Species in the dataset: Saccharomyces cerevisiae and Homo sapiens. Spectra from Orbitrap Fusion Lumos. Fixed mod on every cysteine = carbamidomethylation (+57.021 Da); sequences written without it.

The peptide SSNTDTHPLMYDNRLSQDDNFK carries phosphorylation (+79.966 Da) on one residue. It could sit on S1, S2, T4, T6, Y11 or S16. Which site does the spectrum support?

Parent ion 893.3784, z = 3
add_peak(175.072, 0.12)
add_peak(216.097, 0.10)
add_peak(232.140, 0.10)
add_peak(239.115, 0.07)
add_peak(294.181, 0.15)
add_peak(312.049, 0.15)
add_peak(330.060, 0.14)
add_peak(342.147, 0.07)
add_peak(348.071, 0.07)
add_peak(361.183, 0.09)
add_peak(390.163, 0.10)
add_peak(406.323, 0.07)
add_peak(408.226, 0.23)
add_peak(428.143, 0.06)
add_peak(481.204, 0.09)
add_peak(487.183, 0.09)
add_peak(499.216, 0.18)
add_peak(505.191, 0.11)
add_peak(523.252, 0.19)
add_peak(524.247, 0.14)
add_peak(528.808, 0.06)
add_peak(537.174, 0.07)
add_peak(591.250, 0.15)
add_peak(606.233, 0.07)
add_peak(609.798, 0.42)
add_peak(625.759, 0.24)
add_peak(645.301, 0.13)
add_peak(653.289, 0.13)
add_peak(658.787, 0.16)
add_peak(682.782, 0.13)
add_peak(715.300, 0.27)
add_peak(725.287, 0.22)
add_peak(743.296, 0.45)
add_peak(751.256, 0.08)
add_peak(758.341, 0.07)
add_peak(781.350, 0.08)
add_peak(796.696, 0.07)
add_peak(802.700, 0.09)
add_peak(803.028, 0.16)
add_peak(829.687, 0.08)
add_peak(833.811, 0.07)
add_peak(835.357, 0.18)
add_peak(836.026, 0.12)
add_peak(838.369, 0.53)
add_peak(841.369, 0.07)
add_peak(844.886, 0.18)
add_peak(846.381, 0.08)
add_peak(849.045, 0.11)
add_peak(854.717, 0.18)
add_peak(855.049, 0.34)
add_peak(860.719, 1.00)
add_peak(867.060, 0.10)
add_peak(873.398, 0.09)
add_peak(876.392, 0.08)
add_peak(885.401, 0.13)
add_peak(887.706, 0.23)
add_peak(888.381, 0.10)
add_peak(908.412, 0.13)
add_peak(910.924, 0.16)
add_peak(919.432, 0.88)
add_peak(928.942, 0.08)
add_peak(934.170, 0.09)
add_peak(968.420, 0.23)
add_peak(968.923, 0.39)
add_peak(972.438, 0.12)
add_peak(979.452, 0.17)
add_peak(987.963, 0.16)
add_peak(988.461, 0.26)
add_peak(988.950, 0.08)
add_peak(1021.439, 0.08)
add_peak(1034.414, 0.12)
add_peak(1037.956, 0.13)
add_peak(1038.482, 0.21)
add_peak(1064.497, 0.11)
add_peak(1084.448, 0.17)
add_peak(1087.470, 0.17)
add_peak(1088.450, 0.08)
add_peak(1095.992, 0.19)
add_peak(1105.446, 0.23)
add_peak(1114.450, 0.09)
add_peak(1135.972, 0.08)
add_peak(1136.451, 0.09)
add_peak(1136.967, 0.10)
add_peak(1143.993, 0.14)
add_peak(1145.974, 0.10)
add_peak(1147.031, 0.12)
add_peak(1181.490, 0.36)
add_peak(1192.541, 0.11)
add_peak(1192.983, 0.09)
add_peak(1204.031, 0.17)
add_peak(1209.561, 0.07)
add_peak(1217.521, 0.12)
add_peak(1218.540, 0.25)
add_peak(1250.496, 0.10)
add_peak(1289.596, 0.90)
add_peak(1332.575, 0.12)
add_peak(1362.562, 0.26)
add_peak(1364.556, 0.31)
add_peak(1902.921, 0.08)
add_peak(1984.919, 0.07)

The site is S16, that is, SSNTDTHPLMYDNRLS[Phospho]QDDNFK. Checked against y10++ at 658.787, b15++ at 873.398 and b12+ at 1362.562: S16 fits, no fit for Y11. Supporting ion data: b7+ at 743.296, y15++ at 968.420 and b12+ at 1362.562. Fit: S16, not T6. The ions b7+ at 743.296, y15++ at 968.420 and b12+ at 1362.562 fit S16 and not T4.

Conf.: 99%
Fragment annotation:
294.181	y2+
408.226	y3+
523.252	y4+
658.787	y10++
968.420	y15++
1087.470	y17++
175.072	b2+
390.163	b4+
505.191	b5+
606.233	b6+
743.296	b7+
1362.562	b12+
873.398	b15++
1135.972	b19++
1192.983	b20++
835.357	y7-H3PO4+
609.798	y10-H3PO4++
919.432	y15-H3PO4++
987.963	y16-H3PO4++
1038.482	y17-H3PO4++
1095.992	y18-H3PO4++
487.183	b5-H2O+
725.287	b7-H2O+
1143.993	b20-H3PO4++
1217.521	b21-H3PO4++
715.300	a7+
860.719	precursor-H3PO4+++
887.706	precursor-NH3+++
216.097	internal NT
239.115	internal TH
524.247	y4+ isotope
968.923	y15++ isotope
988.461	y16-H3PO4++ isotope
988.950	y16-H3PO4++ 2nd isotope